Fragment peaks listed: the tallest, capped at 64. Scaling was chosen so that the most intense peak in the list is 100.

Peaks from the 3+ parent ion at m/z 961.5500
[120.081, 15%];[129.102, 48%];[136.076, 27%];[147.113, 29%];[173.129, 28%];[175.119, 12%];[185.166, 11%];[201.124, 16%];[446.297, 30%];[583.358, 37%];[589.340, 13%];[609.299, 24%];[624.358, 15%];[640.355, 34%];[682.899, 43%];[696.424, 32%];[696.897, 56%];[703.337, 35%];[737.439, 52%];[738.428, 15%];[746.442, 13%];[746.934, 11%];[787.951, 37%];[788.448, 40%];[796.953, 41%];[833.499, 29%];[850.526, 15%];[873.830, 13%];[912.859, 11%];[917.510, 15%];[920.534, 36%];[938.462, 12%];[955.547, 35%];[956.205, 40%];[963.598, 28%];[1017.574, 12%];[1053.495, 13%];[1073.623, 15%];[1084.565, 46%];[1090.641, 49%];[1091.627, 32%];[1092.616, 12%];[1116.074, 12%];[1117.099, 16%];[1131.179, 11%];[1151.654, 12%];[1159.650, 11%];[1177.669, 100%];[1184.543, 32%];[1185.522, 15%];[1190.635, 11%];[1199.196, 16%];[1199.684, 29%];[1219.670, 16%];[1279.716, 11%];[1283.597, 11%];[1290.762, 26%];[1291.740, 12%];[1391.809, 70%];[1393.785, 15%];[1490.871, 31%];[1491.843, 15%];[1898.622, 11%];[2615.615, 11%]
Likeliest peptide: SIKASHILISGDGLVTLSGLSHLHSLVK, probable
PTMs: none; Molecular formula: C129H220N36O38; Monoisotopic mass: 2881.6389 Da; Error: -3.7 ppm; Measured neutral mass: 2881.628 Da; Stretches of unproven order: S1-I2, K3-H6, S10-G13, G19-L20, H22-L23, S25-V27
Ions assigned:
129.102	y1-H2O
147.113	y1
173.129	a2
201.124	b2
446.297	y4
583.358	y5
589.340	y11²⁺
624.358	b6
640.355	b13²⁺
696.897	b14²⁺
737.439	b7
746.442	b15²⁺
787.951	b16-H2O²⁺
788.448	b16-NH3²⁺
796.953	b16²⁺
833.499	y7
850.526	b8
920.534	y8
955.547	p-H2O³⁺
963.598	b9
1073.623	y21²⁺
1090.641	y10
1159.650	y11-H2O
1177.669	y11
1279.716	b13
1290.762	y12
1391.809	y13
1490.871	y14
1491.843	b15

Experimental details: The sample was obtained from Homo sapiens. Enzymatic digestion was performed using trypsin. Fragmentation = HCD.